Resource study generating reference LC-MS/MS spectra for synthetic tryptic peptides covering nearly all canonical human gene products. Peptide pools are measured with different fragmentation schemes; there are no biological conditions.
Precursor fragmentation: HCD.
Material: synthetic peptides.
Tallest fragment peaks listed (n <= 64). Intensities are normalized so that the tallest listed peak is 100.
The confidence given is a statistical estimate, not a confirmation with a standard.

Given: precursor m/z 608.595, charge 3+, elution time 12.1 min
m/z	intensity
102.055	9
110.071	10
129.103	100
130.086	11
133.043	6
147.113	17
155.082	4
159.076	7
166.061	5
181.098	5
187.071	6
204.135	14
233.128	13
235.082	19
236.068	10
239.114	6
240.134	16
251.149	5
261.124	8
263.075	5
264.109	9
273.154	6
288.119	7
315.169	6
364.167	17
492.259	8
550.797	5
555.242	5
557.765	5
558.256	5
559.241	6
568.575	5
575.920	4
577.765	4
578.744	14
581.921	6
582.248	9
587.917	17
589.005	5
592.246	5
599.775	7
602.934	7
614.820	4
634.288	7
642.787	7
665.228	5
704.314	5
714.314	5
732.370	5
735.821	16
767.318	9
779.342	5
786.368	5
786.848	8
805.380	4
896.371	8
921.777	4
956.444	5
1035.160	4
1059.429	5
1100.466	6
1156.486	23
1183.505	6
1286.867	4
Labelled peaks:
mz,ion
129.103,y1-H2O
147.113,y1
364.167,y3
204.135,y2
130.086,y1-NH3
110.071,immonium H
102.055,immonium E
602.934,precursor-NH3³⁺
133.043,immonium C(cam)
251.149,b2
Proposed peptide: IHTGEMPYKC[+57.0215]NEC[+57.0215]GK (prob. 0.90)
Modifications: carbamidomethylation on C10 and carbamidomethylation on C13 | Elemental formula: C75H118N22O25S3 | Calculated mass: 1822.7801 Da | Share of listed intensity explained: 33% | Order not fixed by the main ion series: I1-H2, T3-E12